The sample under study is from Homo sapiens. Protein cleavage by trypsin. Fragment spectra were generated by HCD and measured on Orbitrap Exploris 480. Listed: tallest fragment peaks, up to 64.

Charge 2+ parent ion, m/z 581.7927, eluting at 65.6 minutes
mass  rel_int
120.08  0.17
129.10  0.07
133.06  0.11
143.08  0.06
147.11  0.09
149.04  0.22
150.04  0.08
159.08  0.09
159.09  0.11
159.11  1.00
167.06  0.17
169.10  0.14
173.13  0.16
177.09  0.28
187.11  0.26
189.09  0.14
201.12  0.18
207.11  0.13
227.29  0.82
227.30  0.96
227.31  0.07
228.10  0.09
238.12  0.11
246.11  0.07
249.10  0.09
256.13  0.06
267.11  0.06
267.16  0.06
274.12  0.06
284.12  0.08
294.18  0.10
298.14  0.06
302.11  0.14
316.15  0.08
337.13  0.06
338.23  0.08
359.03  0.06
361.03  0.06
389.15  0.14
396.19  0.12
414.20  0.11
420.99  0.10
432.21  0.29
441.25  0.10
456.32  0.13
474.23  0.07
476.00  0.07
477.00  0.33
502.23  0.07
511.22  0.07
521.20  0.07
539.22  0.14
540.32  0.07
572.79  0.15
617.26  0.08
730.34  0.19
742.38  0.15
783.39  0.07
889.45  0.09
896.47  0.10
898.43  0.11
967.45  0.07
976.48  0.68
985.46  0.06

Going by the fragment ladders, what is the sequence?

The precursor m/z of 581.7927 at charge 2+ translates to a neutral mass of 1161.571 Da.

y series, C-terminal residue first, counted from water plus a proton (19.018):
y1 147.11: +128.09 = K
y2 294.18: +147.07 = F
y3 441.25: +147.07 = F
y4 540.32: +99.07 = V
y6 742.38: +202.06 = a gap (could be A + M, or D + S, in either order)
y7 889.45: +147.07 = F
y8 976.48: +87.03 = S
Delta (MH+ - last y): 186.10 = a gap (could be W, or S + V, in either order)

The steps fix (186.10 Da)SF(202.06 Da)VFFK, where a mass stands for residues that they leave open.

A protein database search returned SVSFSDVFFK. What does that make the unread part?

Gap 186.10 -> SV (186.100)
Gap 202.06 -> SD (202.059)
Calculated mass 1161.571 Da; observed 1161.571 Da.

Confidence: 0.99
Identified fragments:
- immonium F, 120.08
- y1-H2O+, 129.10
- y1+, 147.11
- a2+, 159.11
- b2-H2O+, 169.10
- b2+, 187.11
- b3-H2O+, 256.13
- y2+, 294.18
- y3+, 441.25
- y4+, 540.32
- precursor-H2O++, 572.79
- y6+, 742.38
- y7+, 889.45
- y8+, 976.48